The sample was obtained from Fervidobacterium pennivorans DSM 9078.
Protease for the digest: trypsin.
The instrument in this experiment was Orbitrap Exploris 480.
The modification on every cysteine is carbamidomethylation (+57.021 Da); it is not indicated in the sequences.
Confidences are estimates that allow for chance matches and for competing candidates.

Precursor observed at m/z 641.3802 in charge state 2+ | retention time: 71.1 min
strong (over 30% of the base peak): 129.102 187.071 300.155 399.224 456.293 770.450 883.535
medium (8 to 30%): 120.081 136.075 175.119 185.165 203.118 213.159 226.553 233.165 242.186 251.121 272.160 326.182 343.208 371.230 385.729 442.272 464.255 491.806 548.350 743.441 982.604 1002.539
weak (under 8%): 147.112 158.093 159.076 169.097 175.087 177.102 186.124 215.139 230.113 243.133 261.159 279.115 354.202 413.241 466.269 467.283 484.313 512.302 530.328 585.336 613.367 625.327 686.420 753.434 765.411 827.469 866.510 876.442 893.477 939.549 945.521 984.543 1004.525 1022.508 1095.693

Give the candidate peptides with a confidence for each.
GELVLKGEIPAR
Reliability: very strong, 99%

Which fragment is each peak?
| m/z | ion |
|---|---|
| 175.119 | y1 +R |
| 343.208 | y3 +PA |
| 456.293 | y4 +I |
| 585.336 | y5 +E |
| 770.450 | y7 +KG |
| 385.729 | y7^2+ |
| 883.535 | y8 +L |
| 442.272 | y8^2+ |
| 982.604 | y9 +V |
| 491.806 | y9^2+ |
| 1095.693 | y10 +L |
| 548.350 | y10^2+ |
| 187.071 | b2 +GE |
| 300.155 | b3 +L |
| 399.224 | b4 +V |
| 512.302 | b5 +L |
| 939.549 | b9 |
| 158.093 | y1-NH3 |
| 326.182 | y3-NH3 |
| 625.327 | y6-NH3 |
| 866.510 | y8-NH3 |
| 159.076 | a2 |
| 272.160 | a3 |
| 371.230 | a4 |
| 484.313 | a5 |
| 169.097 | internal PA |
| 185.165 | internal LV-CO |
| 186.124 | internal KG |
| 213.159 | internal LV |
| 215.139 | internal EL-CO |
| 242.186 | internal LK |
| 243.133 | internal EL |

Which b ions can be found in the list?
b2, b3, b4, b5 and b9.

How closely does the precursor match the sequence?
The calculated m/z equals 641.3799; accordingly, the error equals +0.5 ppm.

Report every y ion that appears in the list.
y1, y3, y4, y5, y7, y8, y9 and y10.

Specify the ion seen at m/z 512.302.
You are looking at b5 at m/z 512.302, which corresponds to the first 5 residues (GELVL), charge 1+.